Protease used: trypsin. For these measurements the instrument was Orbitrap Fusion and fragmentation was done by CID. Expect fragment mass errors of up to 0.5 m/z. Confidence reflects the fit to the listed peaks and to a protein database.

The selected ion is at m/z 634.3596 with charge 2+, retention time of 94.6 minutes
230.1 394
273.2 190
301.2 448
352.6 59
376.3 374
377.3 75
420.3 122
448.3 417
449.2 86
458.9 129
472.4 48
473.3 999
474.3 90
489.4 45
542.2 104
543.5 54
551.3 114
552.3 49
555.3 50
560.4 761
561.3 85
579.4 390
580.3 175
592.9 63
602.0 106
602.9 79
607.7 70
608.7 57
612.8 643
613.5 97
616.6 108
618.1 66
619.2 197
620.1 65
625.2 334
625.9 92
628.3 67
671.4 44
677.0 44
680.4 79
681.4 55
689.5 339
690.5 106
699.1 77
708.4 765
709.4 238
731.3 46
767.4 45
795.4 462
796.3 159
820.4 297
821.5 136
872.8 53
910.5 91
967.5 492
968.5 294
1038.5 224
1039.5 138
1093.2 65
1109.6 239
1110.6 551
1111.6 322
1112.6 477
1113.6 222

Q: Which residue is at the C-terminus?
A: It is lysine (K).

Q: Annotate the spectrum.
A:
m/z 273.2: a(1)
m/z 301.2: b(1)
m/z 376.3: y(1)
m/z 377.3: y(1)+i
m/z 420.3: a(2)
m/z 448.3: b(2)
m/z 449.2: b(2)+i
m/z 473.3: y(2)
m/z 474.3: y(2)+i
m/z 551.3: a(3)
m/z 560.4: y(3)
m/z 579.4: b(3)
m/z 580.3: b(3)+i
m/z 625.2: precursor-H2O(2+)
m/z 671.4: y(4)-H2O
m/z 680.4: a(4)
m/z 689.5: y(4)
m/z 690.5: y(4)+i
m/z 708.4: b(4)
m/z 709.4: b(4)+i
m/z 767.4: a(5)
m/z 795.4: b(5)
m/z 796.3: b(5)+i
m/z 820.4: y(5)
m/z 821.5: y(5)+i
m/z 967.5: y(6)
m/z 968.5: y(6)+i

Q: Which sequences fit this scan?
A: {"[TMT6plex]-AFMESPK[TMT6plex]": 0.99}

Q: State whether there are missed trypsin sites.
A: None.

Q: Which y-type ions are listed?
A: y1, y2, y3, y4, y5 and y6.